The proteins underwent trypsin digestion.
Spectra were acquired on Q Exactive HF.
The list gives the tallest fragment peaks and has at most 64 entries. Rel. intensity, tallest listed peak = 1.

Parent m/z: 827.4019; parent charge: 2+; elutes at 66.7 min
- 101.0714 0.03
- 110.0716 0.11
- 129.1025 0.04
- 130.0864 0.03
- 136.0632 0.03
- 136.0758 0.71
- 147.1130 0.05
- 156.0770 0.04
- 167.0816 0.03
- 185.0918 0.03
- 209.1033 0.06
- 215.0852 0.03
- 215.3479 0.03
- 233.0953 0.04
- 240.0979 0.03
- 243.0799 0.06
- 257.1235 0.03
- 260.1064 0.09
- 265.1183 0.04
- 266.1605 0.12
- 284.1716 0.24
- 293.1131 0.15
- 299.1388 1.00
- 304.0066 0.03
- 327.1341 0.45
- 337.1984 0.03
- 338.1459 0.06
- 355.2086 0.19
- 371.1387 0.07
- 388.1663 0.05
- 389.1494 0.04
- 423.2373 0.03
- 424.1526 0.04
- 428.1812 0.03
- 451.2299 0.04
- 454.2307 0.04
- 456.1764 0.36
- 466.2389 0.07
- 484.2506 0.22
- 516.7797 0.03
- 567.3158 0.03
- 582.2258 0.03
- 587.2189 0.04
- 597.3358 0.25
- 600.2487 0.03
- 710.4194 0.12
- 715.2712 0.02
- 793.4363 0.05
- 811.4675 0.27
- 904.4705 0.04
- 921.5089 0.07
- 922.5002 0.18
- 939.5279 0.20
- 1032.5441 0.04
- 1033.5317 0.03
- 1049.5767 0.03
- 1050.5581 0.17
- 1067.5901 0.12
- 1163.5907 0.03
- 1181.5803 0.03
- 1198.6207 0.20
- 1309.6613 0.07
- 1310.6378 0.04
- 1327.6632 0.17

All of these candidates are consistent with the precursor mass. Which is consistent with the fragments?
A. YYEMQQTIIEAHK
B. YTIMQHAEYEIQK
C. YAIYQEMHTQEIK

Result: A, YYEMQQTIIEAHK.

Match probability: 0.99
Ions assigned:
- 147.1130: y1
- 284.1716: y2
- 355.2086: y3
- 484.2506: y4
- 597.3358: y5
- 710.4194: y6
- 811.4675: y7
- 939.5279: y8
- 1067.5901: y9
- 1198.6207: y10
- 1327.6632: y11
- 327.1341: b2
- 456.1764: b3
- 587.2189: b4
- 715.2712: b5
- 129.1025: y1-H2O
- 130.0864: y1-NH3
- 266.1605: y2-H2O
- 337.1984: y3-H2O
- 466.2389: y4-H2O
- 921.5089: y8-H2O
- 922.5002: y8-NH3
- 1049.5767: y9-H2O
- 1050.5581: y9-NH3
- 1309.6613: y11-H2O
- 1310.6378: y11-NH3
- 299.1388: a2
- 428.1812: a3
- 209.1033: internal AH
- 257.1235: internal QQ
- 260.1064: internal MQ
- 265.1183: internal YE-CO
- 293.1131: internal YE
- 338.1459: internal EAH
- 371.1387: internal EMQ-H2O
- 388.1663: internal MQQ
- 389.1494: internal EMQ
- 424.1526: internal YEM
- 451.2299: internal IEAH
- 101.0714: imm Q
- 110.0716: imm H
- 136.0758: imm Y